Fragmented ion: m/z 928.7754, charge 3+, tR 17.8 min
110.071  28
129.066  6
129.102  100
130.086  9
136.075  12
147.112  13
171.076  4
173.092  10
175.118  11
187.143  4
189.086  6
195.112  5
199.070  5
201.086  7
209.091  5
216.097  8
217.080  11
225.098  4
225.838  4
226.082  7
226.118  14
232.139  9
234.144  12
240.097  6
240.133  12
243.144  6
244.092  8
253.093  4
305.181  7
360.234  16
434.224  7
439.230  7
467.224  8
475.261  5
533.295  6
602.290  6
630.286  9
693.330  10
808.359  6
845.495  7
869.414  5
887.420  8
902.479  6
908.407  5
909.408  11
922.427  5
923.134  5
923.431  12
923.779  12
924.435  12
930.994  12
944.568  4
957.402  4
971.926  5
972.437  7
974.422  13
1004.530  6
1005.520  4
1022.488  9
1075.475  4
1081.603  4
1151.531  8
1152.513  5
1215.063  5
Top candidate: ITDHYKEYSQMQQQNTQKVEASK (confidence 0.90)
Elemental formula: C118H186N34O42S
Share of listed intensity explained: 41%
Cleavages seen: 9 of 22
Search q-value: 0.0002
Protein match: PHD finger protein 10 (PHF10, Q8WUB8)
Protein positions: 173-195
Species: Homo sapiens
Measured neutral mass: 2783.304 Da
Ions assigned: 110.071 [immonium H] | 129.102 [y1-H2O+] | 130.086 [y1-NH3+] | 136.075 [immonium Y] | 147.112 [y1+] | 187.143 [a2+] | 234.144 [y2+] | 305.181 [y3+] | 434.224 [y4+] | 439.230 [a4+] | 467.224 [b4+] | 533.295 [y5+] | 602.290 [a5+] | 630.286 [b5+] | 869.414 [b7-H2O+] | 887.420 [b7+] | 1004.530 [y9+]

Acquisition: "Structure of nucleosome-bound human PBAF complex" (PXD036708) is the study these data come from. The specimen is from Homo sapiens. Sample conditions: strain: Expi293F; material: purified recombinant PBAF complex bound to acetylated nucleosome; treatment: DSS cross-linking with ADP-BeF3. The digest was prepared with trypsin. Setup: Q Exactive, HCD.